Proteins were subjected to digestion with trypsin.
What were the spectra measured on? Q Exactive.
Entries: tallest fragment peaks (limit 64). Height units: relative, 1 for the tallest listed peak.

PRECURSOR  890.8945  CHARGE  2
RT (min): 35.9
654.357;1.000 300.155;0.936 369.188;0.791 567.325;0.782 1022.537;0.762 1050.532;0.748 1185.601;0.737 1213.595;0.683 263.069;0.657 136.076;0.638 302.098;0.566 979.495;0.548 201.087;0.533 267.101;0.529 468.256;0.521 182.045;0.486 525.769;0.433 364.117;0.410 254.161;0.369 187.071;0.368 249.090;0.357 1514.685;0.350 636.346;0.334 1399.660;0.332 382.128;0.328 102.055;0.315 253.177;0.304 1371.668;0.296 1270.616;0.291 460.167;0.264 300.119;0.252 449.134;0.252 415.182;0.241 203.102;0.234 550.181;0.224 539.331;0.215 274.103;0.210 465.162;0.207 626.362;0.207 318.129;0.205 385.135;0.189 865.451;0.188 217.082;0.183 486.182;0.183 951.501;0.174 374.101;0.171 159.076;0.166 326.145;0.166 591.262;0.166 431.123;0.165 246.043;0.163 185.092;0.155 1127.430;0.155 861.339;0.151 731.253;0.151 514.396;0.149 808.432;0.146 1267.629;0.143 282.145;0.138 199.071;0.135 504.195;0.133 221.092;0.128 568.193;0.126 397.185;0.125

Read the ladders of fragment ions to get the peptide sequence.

At charge 2+, a precursor m/z of 890.8945 gives a neutral mass of 1779.774 Da.

y fragments, read from the C-terminus, starting with one water and one proton (19.018):
y2 267.101: +248.083 = possibly M(+15.99) + T (order not shown)
y3 382.128: +115.027 = D
y? 568.193: +186.065 = possibly W, or A + D, or E + G (order not shown)
y? 731.253: +163.060 = Y
y? 1127.430: +396.177 = a stretch of undetermined residues
From the final y ion to the full peptide (MH+): 653.35 = a stretch of undetermined residues

b ions read from the N-terminal end; the starting point is a proton (1.007):
b2 254.161: +253.154 = possibly P + R (order not shown)
b3 369.188: +115.027 = D
b4 468.256: +99.068 = V
b5 567.325: +99.069 = V
b6 654.357: +87.032 = S
b8 808.432: +154.075 = possibly G + P (order not shown)
b9 865.451: +57.019 = G
b10 979.495: +114.044 = N
b11 1050.532: +71.037 = A
b12 1213.595: +163.063 = Y
b13 1270.616: +57.021 = G
b14 1399.660: +129.044 = E
b15 1514.685: +115.025 = D
MH+ - H2O - last b ion: 248.09 = possibly M(+15.99) + T (order not shown)

Together the steps give [gap 253.154]DVVS[gap 154.075]GNAYGED[gap 248.083], with each open stretch written as its mass.

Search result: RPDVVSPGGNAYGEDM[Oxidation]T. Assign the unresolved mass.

- RP: calculated 253.154, observed 253.154
- PG: calculated 154.074, observed 154.075
- M[Oxidation]T: calculated 248.083, observed 248.083
Its calculated mass is 1779.773 Da, and the precursor gives 1779.774.

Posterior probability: 99%
Explained peaks: y1-H2O = 102.06, imm Y = 136.08, int(GE-CO) = 159.08, int(SP) = 185.09, int(GE) = 187.07, y2-CH4SO = 203.10, int(YG) = 221.09, y2-H2O = 249.09, b2 = 254.16, int(DM[Oxidation]) = 263.07, y2 = 267.10, int(GED) = 302.10, y3-CH4SO = 318.13, int(PGGN) = 326.15, y3-H2O = 364.12, b3 = 369.19, y3 = 382.13, int(PGGNA) = 397.19, int(GEDM[Oxidation]) = 449.13, int(YGED) = 465.16, b4 = 468.26, y5-CH4SO = 504.20, b11 2+ = 525.77, a5 = 539.33, y5-H2O = 550.18, b5 = 567.33, y5 = 568.19, a6 = 626.36, b6-H2O = 636.35, b6 = 654.36, y6 = 731.25, b8 = 808.43, b9 = 865.45, a10 = 951.50, b10 = 979.50, a11 = 1022.54, b11 = 1050.53, y11 = 1127.43, a12 = 1185.60, b12 = 1213.60, b13 = 1270.62, a14 = 1371.67, b14 = 1399.66, b15 = 1514.69